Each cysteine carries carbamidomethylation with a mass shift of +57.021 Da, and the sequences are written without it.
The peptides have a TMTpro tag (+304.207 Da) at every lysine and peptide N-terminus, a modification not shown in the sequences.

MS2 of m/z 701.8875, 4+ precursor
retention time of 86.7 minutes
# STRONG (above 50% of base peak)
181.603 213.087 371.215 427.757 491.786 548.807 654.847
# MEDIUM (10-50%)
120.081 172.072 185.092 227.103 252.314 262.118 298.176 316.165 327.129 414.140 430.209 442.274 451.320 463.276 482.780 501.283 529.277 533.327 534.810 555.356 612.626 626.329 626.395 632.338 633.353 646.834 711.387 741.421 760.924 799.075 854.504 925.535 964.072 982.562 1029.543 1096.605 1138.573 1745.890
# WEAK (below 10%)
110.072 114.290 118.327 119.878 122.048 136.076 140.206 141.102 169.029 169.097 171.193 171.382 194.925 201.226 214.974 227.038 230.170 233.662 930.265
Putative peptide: HIADLAGNPDLVLPVPAFNVINGGS
Estimated confidence: fairly confident
Alternative assignments: none in contention
Monoisotopic mass: 2803.5193 Da
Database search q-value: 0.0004
Protein match: Beta-enolase (Eno3, P21550)
Protein positions: 133-157
Species: Mus musculus
Measured neutral mass: 2803.521 Da
Residues the ladder does not order: P9-D10, L13-S25
Peak assignments:
442.274,b1
555.356,b2
626.395,b3
741.421,b4
371.215,b4(2+)
854.504,b5
427.757,b5(2+)
925.535,b6
463.276,b6(2+)
982.562,b7
491.786,b7(2+)
1096.605,b8
548.807,b8(2+)
654.847,b10(2+)
711.387,b11(2+)
760.924,b12(2+)
482.780,b7-H2O(2+)
141.102,internal PA-CO
169.097,internal PA
172.072,internal GN
185.092,internal PD-CO
213.087,internal PD
262.118,internal FN
316.165,internal PAF
327.129,internal NPD
430.209,internal PAFN
529.277,internal PAFNV
626.329,internal PVPAFN
110.072,imm. H
120.081,imm. F

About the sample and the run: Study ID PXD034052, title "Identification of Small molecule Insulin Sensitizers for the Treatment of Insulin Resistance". Sample source (organism): Mus musculus. Experimental condition: multiplex: pooled TMTpro-16plex channels of mixed experimental conditions. Protease used: trypsin. Instrument used: Orbitrap Eclipse. Fragmentation used: HCD.